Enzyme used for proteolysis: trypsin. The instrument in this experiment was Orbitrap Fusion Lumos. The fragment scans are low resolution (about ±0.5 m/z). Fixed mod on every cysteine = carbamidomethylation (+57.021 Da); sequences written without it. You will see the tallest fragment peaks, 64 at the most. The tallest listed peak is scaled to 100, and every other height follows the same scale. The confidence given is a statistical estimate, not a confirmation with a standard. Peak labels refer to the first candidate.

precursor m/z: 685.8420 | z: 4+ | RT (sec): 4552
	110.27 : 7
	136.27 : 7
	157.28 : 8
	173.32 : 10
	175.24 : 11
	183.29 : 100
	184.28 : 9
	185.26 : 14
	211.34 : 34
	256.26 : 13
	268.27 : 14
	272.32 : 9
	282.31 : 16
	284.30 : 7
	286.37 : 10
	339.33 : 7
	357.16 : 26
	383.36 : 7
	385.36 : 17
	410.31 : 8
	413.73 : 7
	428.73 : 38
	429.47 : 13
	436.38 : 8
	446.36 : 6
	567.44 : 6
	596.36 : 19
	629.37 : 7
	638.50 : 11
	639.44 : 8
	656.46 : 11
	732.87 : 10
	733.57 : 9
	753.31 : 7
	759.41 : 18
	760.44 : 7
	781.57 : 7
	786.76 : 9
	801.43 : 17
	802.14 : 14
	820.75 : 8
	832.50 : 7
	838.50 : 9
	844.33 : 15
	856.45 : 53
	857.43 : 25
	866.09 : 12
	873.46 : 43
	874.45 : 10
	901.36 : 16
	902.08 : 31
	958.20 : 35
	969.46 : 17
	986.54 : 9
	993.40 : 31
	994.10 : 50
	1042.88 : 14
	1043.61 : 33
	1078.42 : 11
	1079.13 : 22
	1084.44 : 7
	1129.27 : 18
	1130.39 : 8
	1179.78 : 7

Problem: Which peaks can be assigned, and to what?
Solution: 175.24 (y1), 436.38 (y3), 596.36 (y4), 759.41 (y5), 856.45 (y6), 428.73 (y6++), 969.46 (y7), 1084.44 (y8), 732.87 (y11++), 801.43 (y12++), 866.09 (y13++), 901.36 (y14++), 958.20 (y15++), 993.40 (y16++), 1078.42 (y18++), 1129.27 (y19++), 753.31 (y19+++), 1179.78 (y20++), 786.76 (y20+++), 844.33 (y22+++), 211.34 (b2), 282.31 (b3), 383.36 (b4), 656.46 (b7), 157.28 (y1-H2O), 567.44 (b6-H2O), 638.50 (b7-H2O), 183.29 (a2), 110.27 (immonium H), 136.27 (immonium Y), 760.44 (y5 isotope), 857.43 (y6 isotope)

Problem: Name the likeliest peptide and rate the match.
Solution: PIATTTAVALAEHHDKDLPYCFNR
Match probability: 99%
Lower-ranked matches: none

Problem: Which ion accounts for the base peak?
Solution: m/z 183.29 is due to a2, that is, the first 2 residues (PI), charge 1+, minus CO.